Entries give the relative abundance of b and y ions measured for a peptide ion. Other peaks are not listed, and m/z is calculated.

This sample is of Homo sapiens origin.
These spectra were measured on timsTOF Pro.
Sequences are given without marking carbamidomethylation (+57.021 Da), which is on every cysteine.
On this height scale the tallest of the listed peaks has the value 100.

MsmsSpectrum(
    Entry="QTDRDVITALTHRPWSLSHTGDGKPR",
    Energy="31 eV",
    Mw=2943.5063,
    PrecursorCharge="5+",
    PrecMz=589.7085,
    masses=[230.114,272.172,308.638,365.696,400.267,434.225,457.288,477.741,501.242,557.299,572.315,616.269,629.337,715.337,719.365,730.384,797.416,828.421,865.945,867.443,916.469,929.469,954.475,973.011,1000.506,1008.530,1039.542,1067.559],
    heights=[34,46,30,34,13,45,41,36,15,42,57,63,50,97,10,100,21,33,6,17,20,29,16,25,6,26,9,16],
    annotation=["b2","y2","b5++","y7++","y3","y8++","y4","y9++","b4","b10++","y5","b5","y6","b6","y13++","y7","y14++","b7","y15++","y8","y16++","b8","y9","y17++","b9","y18++","b18++","y10"]
)

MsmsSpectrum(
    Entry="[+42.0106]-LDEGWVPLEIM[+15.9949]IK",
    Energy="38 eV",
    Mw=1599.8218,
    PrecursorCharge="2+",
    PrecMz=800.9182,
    masses=[271.129,400.171,407.232,457.193,520.316,643.272,649.359,742.341,762.443,859.496,958.564,1144.643,1201.665,1330.708],
    heights=[52,100,41,84,32,59,18,3,10,71,25,19,4,5],
    annotation=["b2","b3","y3","b4","y4","b5","y5","b6","y6","y7","y8","y9","y10","y11"]
)

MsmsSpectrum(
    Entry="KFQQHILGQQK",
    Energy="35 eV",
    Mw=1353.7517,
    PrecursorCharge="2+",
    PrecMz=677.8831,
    masses=[404.229,460.251,573.336,669.347,686.420,782.431,823.478,895.515,951.537,952.536,1080.595,1226.664],
    heights=[99,93,100,50,89,44,39,46,90,80,14,39],
    annotation=["b3","y4","y5","b5","y6","b6","y7","b7","y8","b8","b9","y10"]
)

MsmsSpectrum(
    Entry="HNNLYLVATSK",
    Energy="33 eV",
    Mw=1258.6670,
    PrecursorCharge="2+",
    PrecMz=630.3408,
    masses=[234.145,252.109,335.193,366.152,406.230,479.236,505.298,618.382,642.299,755.383,781.445,854.452,894.529,925.489,1008.572,1026.537,1113.569,1122.615],
    heights=[54,68,76,23,85,100,76,23,73,77,47,62,29,9,35,21,29,29],
    annotation=["y2","b2","y3","b3","y4","b4","y5","y6","b5","b6","y7","b7","y8","b8","y9","b9","b10","y10"]
)

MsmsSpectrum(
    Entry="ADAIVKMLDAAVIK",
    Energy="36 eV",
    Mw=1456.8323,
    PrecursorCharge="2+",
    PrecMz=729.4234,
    masses=[258.108,371.193,470.261,729.396,729.451,842.480,988.586,1028.544,1087.654,1200.738],
    heights=[100,94,95,89,54,37,59,38,60,36],
    annotation=["b3","b4","b5","b7","y7","b8","y9","b10","y10","y11"]
)

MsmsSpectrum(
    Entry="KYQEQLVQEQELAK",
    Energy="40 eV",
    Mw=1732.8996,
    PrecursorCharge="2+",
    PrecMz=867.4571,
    masses=[420.224,460.277,549.267,588.335,677.325,717.378,790.409,845.436,889.478,944.505,1017.536,1057.589,1146.579,1274.638],
    heights=[80,55,27,48,38,39,100,60,46,73,33,48,33,10],
    annotation=["b3","y4","b4","y5","b5","y6","b6","y7","b7","y8","b8","y9","b9","b10"]
)

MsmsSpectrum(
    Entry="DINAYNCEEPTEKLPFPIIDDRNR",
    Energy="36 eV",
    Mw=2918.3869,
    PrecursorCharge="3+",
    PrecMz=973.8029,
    masses=[343.161,414.198,445.263,499.773,560.290,577.262,621.833,678.375,691.305,742.423,851.335,905.994,961.435,980.378,1009.962,1035.037,1066.504,1109.420,1115.052,1172.073,1242.659,1253.605,1289.124,1316.123,1346.145],
    heights=[14,26,21,28,26,14,49,6,22,20,11,100,27,6,13,33,36,23,20,26,20,11,12,6,25],
    annotation=["b3","b4","y3","y8++","y4","b5","y10++","y11++","b6","y12++","b7","y15++","b16++","b8","b17++","y17++","b18++","b9","y18++","y19++","y10","y20++","y21++","b22++","y22++"]
)

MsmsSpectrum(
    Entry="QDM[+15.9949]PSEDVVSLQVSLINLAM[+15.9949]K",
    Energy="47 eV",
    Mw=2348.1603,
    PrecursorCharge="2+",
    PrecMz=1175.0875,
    masses=[244.093,294.148,365.185,391.128,478.269,488.181,575.213,592.312,704.256,705.396,818.480,819.283,905.512,918.351,1004.581,1017.419,1104.451,1132.639,1217.535,1245.724,1332.755,1431.824],
    heights=[96,29,26,30,58,100,53,62,36,14,62,97,53,30,55,91,38,69,32,81,16,30],
    annotation=["b2","y2","y3","b3","y4","b4","b5","y5","b6","y6","y7","b7","y8","b8","y9","b9","b10","y10","b11","y11","y12","y13"]
)

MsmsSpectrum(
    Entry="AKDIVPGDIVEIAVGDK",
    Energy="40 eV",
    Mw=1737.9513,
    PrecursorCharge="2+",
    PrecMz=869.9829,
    masses=[315.166,319.161,428.250,489.267,527.319,731.393,1058.573,1212.647,1311.715],
    heights=[43,50,67,39,100,10,48,28,25],
    annotation=["b3","y3","b4","y5","b5","y7","y10","y12","y13"]
)

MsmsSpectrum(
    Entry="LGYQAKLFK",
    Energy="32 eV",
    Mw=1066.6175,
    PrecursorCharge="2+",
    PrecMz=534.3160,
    masses=[294.181,407.265,606.397,661.367,734.456,774.451,897.519,921.519],
    heights=[100,70,69,61,52,56,64,69],
    annotation=["y2","y3","y5","b6","y6","b7","y7","b8"]
)

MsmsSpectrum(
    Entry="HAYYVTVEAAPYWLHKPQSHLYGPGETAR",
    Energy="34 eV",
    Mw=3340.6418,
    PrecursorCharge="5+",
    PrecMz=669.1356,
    masses=[209.103,315.664,344.175,347.204,368.177,372.167,476.246,482.232,533.268,535.230,550.778,594.294,630.321,634.298,687.342,706.849,735.346,770.897,834.414,839.426,850.405,895.968,963.457,963.489,1034.494,1070.540,1100.548,1119.066,1154.585,1187.580,1190.087,1190.103,1412.692],
    heights=[51,52,98,45,39,52,26,56,34,75,74,25,42,91,61,90,55,55,24,73,100,52,33,44,35,50,9,56,91,38,20,51,42],
    annotation=["b2","y6++","y7++","y3","b6++","b3","y4","b8++","y5","b4","y10++","y11++","y6","b5","y7","y13++","b6","y14++","b7","y15++","y8","y16++","b8","y9","b9","y18++","y10","y19++","y20++","y11","b20++","y21++","y13"]
)

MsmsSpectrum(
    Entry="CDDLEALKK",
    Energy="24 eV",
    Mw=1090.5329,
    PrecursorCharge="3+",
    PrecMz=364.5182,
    masses=[275.208,276.065,388.292,391.092,459.329,588.372,701.456,816.483],
    heights=[87,51,28,100,62,12,26,51],
    annotation=["y2","b2","y3","b3","y4","y5","y6","y7"]
)

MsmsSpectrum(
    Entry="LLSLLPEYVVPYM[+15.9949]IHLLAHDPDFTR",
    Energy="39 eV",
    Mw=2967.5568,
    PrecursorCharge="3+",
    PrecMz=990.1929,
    masses=[227.175,314.207,423.235,427.292,540.376,635.315,637.428,750.342,791.396,872.927,887.401,921.454,929.534,958.438,970.988,1006.070,1020.522,1028.603,1071.522,1102.054,1166.575,1184.606,1215.102,1271.644,1321.665,1328.186,1371.702],
    heights=[33,53,26,98,100,31,24,20,18,18,5,41,19,25,39,33,37,5,32,17,34,25,76,27,11,25,35],
    annotation=["b2","b3","y3","b4","b5","y5","b6","y6","y13++","y14++","y7","y15++","b8","y8","y16++","b17++","y17++","b9","y9","y18++","y19++","y10","y20++","y21++","y11","y22++","y23++"]
)

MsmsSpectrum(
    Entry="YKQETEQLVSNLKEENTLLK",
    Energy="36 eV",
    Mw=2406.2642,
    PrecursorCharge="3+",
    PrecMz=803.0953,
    masses=[260.197,292.166,373.281,420.224,474.329,588.372,644.859,694.393,717.367,750.935,814.965,845.936,846.457,879.486,930.010,974.552,994.531,1018.003,1020.500,1058.560,1074.545,1119.568],
    heights=[61,84,65,59,11,38,91,54,35,26,90,67,12,76,25,63,100,84,13,30,40,13],
    annotation=["y2","b2","y3","b3","y4","y5","y11++","y12++","b12++","y13++","y14++","b14++","y7","y15++","y16++","y8","y17++","b17++","b8","y18++","b18++","b9"]
)